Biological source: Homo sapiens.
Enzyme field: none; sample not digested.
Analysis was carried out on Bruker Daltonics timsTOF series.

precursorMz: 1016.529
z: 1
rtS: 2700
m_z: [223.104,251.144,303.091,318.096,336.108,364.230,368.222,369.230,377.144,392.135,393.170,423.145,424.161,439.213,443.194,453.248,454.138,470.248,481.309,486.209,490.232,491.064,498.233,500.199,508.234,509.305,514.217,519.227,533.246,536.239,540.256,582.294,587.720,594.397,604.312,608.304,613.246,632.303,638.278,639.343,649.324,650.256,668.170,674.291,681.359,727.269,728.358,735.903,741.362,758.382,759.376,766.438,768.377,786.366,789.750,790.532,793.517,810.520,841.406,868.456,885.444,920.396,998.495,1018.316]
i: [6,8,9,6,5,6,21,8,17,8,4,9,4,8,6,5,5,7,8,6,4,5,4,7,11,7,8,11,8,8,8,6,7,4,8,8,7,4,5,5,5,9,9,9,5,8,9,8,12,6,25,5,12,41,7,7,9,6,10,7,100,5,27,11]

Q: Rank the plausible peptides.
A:
1. SYGDILHVI	99%

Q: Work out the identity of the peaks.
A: 223.10 a2, 364.23 internal-ILH, 368.22 y3, 369.23 y3 13C, 423.15 b4, 481.31 y4, 508.23 a5, 536.24 b5, 594.40 y5, 649.32 b6, 758.38 a7, 766.44 y7, 768.38 b7-18, 786.37 b7, 885.44 b8, 998.50 prec-18

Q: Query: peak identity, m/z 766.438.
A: m/z 766.438: y7, the last 7 residues (GDILHVI), charge 1+.

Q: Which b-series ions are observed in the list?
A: b4, b5, b6, b7 and b8.

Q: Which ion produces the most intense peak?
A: You are looking at b8 at m/z 885.444, which corresponds to the first 8 residues (SYGDILHV), charge 1+.

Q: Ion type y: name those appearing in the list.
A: y3, y4, y5 and y7.